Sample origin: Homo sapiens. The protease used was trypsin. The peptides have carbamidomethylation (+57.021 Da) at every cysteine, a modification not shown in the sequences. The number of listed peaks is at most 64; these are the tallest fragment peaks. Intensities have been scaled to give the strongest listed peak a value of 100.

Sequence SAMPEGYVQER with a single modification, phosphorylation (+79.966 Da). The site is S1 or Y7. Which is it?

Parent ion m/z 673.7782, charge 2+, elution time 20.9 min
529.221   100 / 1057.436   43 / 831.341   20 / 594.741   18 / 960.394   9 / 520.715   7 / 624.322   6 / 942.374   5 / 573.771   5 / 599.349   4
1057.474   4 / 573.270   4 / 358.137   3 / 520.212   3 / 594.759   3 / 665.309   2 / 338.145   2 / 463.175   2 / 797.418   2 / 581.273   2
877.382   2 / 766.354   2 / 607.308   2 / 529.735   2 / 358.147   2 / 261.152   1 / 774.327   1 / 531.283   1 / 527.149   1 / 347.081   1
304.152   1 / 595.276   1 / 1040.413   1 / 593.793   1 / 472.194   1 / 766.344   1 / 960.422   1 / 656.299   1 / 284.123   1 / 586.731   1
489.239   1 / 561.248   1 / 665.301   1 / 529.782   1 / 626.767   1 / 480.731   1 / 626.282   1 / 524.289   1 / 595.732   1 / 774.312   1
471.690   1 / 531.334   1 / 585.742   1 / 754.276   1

ion(s): y8++ at 529.221, y6 at 831.341 and y8 at 1057.436 | fits: Y7 | does not fit: S1. Y7 is the modified position, so the peptide reads SAMPEGY[Phospho]VQER.

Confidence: confident
Annotation: 529.221 y8++ | 1057.436 y8 | 831.341 y6 | 594.741 y9++ | 960.394 y7 | 520.715 y8-NH3++ | 942.374 y7-H2O | 520.212 y8-H2O++ | 531.283 y4 | 1040.413 y8-NH3 | 472.194 y7-H2O++ isotope | 284.123 internal PEG | 774.312 y5 | 471.690 y7-H2O++ | 585.742 y9-H2O++ | 754.276 internal PEGY[Phospho]VQ